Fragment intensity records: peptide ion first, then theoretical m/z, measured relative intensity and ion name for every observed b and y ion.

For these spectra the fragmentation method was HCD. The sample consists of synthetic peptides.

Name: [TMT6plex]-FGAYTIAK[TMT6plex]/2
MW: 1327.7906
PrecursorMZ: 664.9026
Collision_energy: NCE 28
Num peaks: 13
376.276 73 y1
377.239 91 b1
434.260 38 b2
447.313 100 y2
505.297 70 b3
560.397 54 y3
661.445 74 y4
668.361 65 b4
769.408 46 b5
824.508 50 y5
882.492 39 b6
895.545 15 y6
952.567 56 y7

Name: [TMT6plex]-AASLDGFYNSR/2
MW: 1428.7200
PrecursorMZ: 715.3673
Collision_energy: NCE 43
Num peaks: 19
175.119 39 y1
262.151 15 y2
301.207 46 b1
372.244 26 b2
376.194 7 y3
459.276 33 b3
539.257 6 y4
572.361 13 b4
686.326 3 y5
687.387 44 b5
743.347 100 y6
744.409 44 b6
858.374 6 y7
891.477 19 b7
971.458 3 y8
1054.541 2 b8
1058.490 5 y9
1129.527 6 y10
1168.584 2 b9

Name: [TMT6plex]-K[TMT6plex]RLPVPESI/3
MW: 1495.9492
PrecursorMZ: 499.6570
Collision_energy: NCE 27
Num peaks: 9
132.102 35 y1
219.134 69 y2
372.268 6 b2++
428.810 6 b3++
445.229 32 y4
526.871 80 b5++
575.397 6 b6++
639.919 100 b7++
683.435 55 b8++

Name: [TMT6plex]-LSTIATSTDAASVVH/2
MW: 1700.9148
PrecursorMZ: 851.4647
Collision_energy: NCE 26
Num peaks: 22
156.077 100 y1
255.145 59 y2
343.254 10 b1
354.214 10 y3
430.286 4 b2
441.246 10 y4
512.283 5 y5
531.334 6 b3
583.320 11 y6
644.418 17 b4
715.455 15 b5
816.503 24 b6
886.427 3 y9
903.535 7 b7
1004.583 3 b8
1058.511 5 y11
1119.609 22 b9
1190.647 11 b10
1261.684 11 b11
1348.716 14 b12
1447.784 16 b13
1546.853 32 b14

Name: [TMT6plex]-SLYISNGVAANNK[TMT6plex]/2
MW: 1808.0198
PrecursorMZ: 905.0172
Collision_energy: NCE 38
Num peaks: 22
317.202 58 b1
376.276 36 y1
430.286 69 b2
490.319 22 y2
593.350 100 b3
604.362 30 y3
675.399 28 y4
706.434 39 b4
746.436 38 y5
793.466 15 b5
845.504 6 y6
902.526 16 y7
907.509 10 b6
964.530 24 b7
1016.569 9 y8
1063.599 14 b8
1103.601 24 y9
1134.636 12 b9
1205.673 5 b10
1216.685 12 y10
1319.716 3 b11
1379.748 4 y11

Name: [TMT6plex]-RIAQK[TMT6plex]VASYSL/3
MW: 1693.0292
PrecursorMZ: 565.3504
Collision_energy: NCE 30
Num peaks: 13
132.102 41 y1
193.639 7 b1++
219.134 93 y2
250.181 2 b2++
285.700 5 b3++
349.729 5 b4++
382.197 12 y3
570.393 5 b3
577.892 29 b6++
613.411 49 b7++
656.927 100 b8++
738.459 61 b9++
781.975 51 b10++

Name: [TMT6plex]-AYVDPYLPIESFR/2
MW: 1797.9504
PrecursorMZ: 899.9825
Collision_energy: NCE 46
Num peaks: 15
175.119 42 y1
301.207 100 b1
322.187 10 y2
409.219 34 y3
464.271 63 b2
538.262 4 y4
563.339 18 b3
651.346 2 y5
678.366 74 b4
748.399 15 y6
775.419 7 b5
861.483 4 y7
938.482 7 b6
1024.546 2 y8
1121.599 26 y9

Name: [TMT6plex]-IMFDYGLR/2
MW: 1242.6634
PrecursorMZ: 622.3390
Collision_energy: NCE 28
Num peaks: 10
175.119 26 y1
288.203 2 y2
343.254 22 b1
345.224 1 y3
474.295 5 b2
508.288 100 y4
736.390 44 b4
770.383 1 y6
901.424 3 y7
956.475 3 b6

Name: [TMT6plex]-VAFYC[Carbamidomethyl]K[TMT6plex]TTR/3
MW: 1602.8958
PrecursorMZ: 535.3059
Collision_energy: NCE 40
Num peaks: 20
175.119 100 y1
276.167 8 y2
329.239 31 b1
367.740 3 y4++
377.214 6 y3
400.276 46 b2
447.755 5 y5++
529.287 13 y6++
547.344 54 b3
602.821 10 y7++
614.352 13 b6++
638.339 33 y8++
664.875 9 b7++
710.407 20 b4
715.399 18 b8++
870.438 6 b5
894.503 9 y5
1057.566 12 y6
1204.635 4 y7
1275.672 16 y8

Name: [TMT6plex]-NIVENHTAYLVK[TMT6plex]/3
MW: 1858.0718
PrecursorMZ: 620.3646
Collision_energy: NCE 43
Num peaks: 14
344.213 47 b1
376.276 99 y1
457.297 72 b2
468.759 23 b6++
475.344 68 y2
519.282 16 b7++
554.801 3 b8++
556.366 50 b3
588.428 43 y3
685.408 77 b4
751.492 32 y4
799.451 100 b5
822.529 25 y5
923.576 11 y6